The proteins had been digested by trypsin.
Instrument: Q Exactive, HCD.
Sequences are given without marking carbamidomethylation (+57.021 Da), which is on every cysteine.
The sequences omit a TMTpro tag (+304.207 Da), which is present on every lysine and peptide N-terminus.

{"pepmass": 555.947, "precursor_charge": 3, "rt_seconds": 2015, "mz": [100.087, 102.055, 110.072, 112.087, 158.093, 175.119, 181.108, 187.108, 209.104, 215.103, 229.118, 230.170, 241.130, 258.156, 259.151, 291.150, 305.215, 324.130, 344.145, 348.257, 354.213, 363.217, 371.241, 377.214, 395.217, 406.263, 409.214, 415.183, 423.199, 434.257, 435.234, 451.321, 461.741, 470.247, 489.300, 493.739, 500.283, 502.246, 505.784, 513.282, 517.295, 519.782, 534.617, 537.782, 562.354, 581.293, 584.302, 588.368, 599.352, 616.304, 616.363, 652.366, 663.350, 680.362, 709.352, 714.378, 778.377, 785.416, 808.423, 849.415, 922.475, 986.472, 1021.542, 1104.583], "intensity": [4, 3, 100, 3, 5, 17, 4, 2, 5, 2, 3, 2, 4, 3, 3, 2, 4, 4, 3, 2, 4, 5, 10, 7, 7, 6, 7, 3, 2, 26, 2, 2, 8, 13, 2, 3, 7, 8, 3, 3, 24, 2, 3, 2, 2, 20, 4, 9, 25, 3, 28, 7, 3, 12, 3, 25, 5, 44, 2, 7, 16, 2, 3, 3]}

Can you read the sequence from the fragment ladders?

Precursor m/z 555.947, charge 3+, neutral mass 1664.819 Da.

y ladder, starting at 19.018 for water plus a proton, read from the C-terminus:
y1 175.119: +156.101 = R
y ion 663.350: +488.231 = a stretch of undetermined residues
y ion 778.377: +115.027 = D
y ion 849.415: +71.038 = A
y ion 986.472: +137.057 = H
Taking the last y ion from MH+ leaves 679.35 = a stretch of undetermined residues

b series | from N-terminus | start H+ (1.007):
b1 434.257: +433.250 = E with the terminal +304.21
b2 581.293: +147.036 = M(+15.99)
b3 680.362: +99.069 = V

From these steps alone: EM[Oxidation]VHAD[488.231]R.

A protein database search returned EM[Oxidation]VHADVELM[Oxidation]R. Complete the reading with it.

488.231 = VELM[Oxidation] (calculated 488.230)
Whole peptide: calculated 1664.819 Da, measured 1664.819.

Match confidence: secure
Fragment annotation: 175.119 -> y1; 663.350 -> y5; 778.377 -> y6; 849.415 -> y7; 986.472 -> y8; 493.739 -> y8^2; 434.257 -> b1; 581.293 -> b2; 680.362 -> b3; 409.214 -> b4^2; 502.246 -> b6^2; 616.304 -> b8^2; 158.093 -> y1-17; 258.156 -> y2-64; 371.241 -> y3-64; 500.283 -> y4-64; 599.352 -> y5-64; 714.378 -> y6-64; 785.416 -> y7-64; 922.475 -> y8-64; 461.741 -> y8-64^2; 1021.542 -> y9-64; 517.295 -> b2-64; 616.363 -> b3-64; 406.263 -> a1; 652.366 -> a3; 534.617 -> precursor-64^3; 181.108 -> int(HA-28); 187.108 -> int(DV-28); 209.104 -> int(HA); 215.103 -> int(DV); 229.118 -> int(VE); 324.130 -> int(HAD); 344.145 -> int(DVE); 415.183 -> int(ADVE); 423.199 -> int(VHAD); 102.055 -> immonium E; 110.072 -> immonium H; 112.087 -> immonium R-17; 305.215 -> cleaved tag